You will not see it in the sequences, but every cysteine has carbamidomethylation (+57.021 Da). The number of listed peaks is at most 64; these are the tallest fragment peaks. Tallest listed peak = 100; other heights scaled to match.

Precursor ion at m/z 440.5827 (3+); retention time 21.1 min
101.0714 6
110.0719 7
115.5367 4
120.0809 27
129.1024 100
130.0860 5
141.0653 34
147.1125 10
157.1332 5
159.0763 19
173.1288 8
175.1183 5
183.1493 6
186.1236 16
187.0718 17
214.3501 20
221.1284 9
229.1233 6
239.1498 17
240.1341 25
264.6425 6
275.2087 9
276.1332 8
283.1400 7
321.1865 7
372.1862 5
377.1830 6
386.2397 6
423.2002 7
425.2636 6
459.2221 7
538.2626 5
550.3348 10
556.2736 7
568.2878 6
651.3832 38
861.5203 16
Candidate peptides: {"ADGKSPITFQKK": "99%"}
Modified residues: none | Chemical formula: C59H98N16O18 | Precursor error: +1.3 ppm | Bonds covered: 8 of 11 | Protein's organism: Dreissena polymorpha | Observed mass: 1318.726 Da
Peaks accounted for:
101.0714	immonium Q
120.0809	immonium F
129.1024	y1-H2O+
130.0860	y1-NH3+
147.1125	y1+
159.0763	a2+
187.0718	b2+
275.2087	y2+
372.1862	b4+
377.1830	int. TFQ
386.2397	y3-NH3+
459.2221	b5+
538.2626	b6-H2O+
550.3348	y4+
556.2736	b6+
651.3832	y5+
861.5203	y7+

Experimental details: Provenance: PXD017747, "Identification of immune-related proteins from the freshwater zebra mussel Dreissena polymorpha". The sample under study is from Dreissena polymorpha. The study looks for immune proteins of the zebra mussel Dreissena polymorpha by exposing pooled hemolymph ex vivo for 4 h to the protozoan Cryptosporidium parvum or to RNA poly I:C (a virus mimic), against unexposed controls. Hemocytes and plasma were analysed separately by label-free shotgun proteomics, with five replicates per condition and compartment. Enzymatic digestion was performed using trypsin. MS/MS acquired on Q Exactive HF.